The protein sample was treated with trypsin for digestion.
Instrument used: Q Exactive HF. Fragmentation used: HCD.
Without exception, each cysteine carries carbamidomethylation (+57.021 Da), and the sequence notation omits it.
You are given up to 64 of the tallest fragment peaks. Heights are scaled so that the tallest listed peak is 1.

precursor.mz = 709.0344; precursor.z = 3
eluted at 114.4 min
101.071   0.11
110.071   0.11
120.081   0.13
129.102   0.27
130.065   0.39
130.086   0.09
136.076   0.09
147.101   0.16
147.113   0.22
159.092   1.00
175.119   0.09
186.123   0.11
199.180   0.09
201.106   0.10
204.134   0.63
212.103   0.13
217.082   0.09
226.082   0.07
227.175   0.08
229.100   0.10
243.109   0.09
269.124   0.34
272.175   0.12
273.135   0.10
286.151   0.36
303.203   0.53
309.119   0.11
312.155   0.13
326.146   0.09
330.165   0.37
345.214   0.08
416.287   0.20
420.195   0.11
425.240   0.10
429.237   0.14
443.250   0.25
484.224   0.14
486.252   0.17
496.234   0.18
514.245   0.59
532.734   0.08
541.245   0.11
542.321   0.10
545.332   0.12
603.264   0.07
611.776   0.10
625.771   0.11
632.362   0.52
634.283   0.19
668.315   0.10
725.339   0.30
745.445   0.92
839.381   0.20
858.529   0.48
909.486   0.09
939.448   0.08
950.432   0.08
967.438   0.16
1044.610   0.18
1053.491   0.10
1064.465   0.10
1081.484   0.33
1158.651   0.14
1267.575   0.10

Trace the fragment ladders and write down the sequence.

A neutral mass of 2124.081 Da follows from the precursor at m/z 709.0344 with charge 3+.

Here is the y series, read from the C-terminus and starting from water plus a proton (19.018):
y1 147.113: +128.095 = K
y2 204.134: +57.021 = G
y3 303.203: +99.069 = V
y4 416.287: +113.084 = L/I
y5 545.332: +129.045 = E
y6 632.362: +87.030 = S
y7 745.445: +113.083 = L/I
y8 858.529: +113.084 = L/I
y9 1044.610: +186.081 = W
y10 1158.651: +114.041 = N
From the last y ion to the intact peptide (MH+): 966.44 = a stretch of undetermined residues

b-ion series, N-terminus onward, starting at 1.007 (a proton):
b2 286.151: +285.144 = a gap that could be E + R, or V + W
b4 514.245: +228.094 = a gap that could be D + L/I, or E + V, or M + P, or N + N
b6 725.339: +211.094 = a gap that could be N + P
b7 839.381: +114.042 = N
b8 967.438: +128.057 = Q
b9 1081.484: +114.046 = N

Reading, N- to C-terminus: {285.144}{228.094}{211.094}NQNWLLSELVGK (unresolved stretches are given as masses). Any L could be I.

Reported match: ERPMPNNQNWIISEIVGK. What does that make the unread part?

ER weighs 285.144, for the gap of 285.144.
PM weighs 228.093, for the gap of 228.094.
PN weighs 211.096, for the gap of 211.094.
Total: 2124.079 Da calculated, 2124.081 Da from the precursor.

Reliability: confident, 99%
Peak annotations: 101.071 [imm Q], 129.102 [y1-H2O], 130.086 [y1-NH3], 147.113 [y1], 159.092 [imm W], 186.123 [y2-H2O], 199.180 [internal II-CO], 201.106 [internal PM-CO], 204.134 [y2], 212.103 [internal PN], 217.082 [internal SE], 227.175 [internal II], 229.100 [internal PM], 243.109 [internal NQ], 269.124 [b2-NH3], 286.151 [b2], 303.203 [y3], 312.155 [internal ISE-H2O], 326.146 [internal PNN], 330.165 [internal ISE], 416.287 [y4], 420.195 [b7^2], 429.237 [internal SEIV], 443.250 [internal IISE], 484.224 [b8^2], 486.252 [a4], 496.234 [b4-H2O], 514.245 [b4], 532.734 [b9-NH3^2], 541.245 [b9^2], 545.332 [y5], 625.771 [b10-NH3^2], 632.362 [y6], 634.283 [b10^2], 725.339 [b6], 745.445 [y7], 839.381 [b7], 858.529 [y8], 939.448 [a8], 967.438 [b8], 1044.610 [y9], 1053.491 [a9], 1064.465 [b9-NH3], 1081.484 [b9], 1158.651 [y10]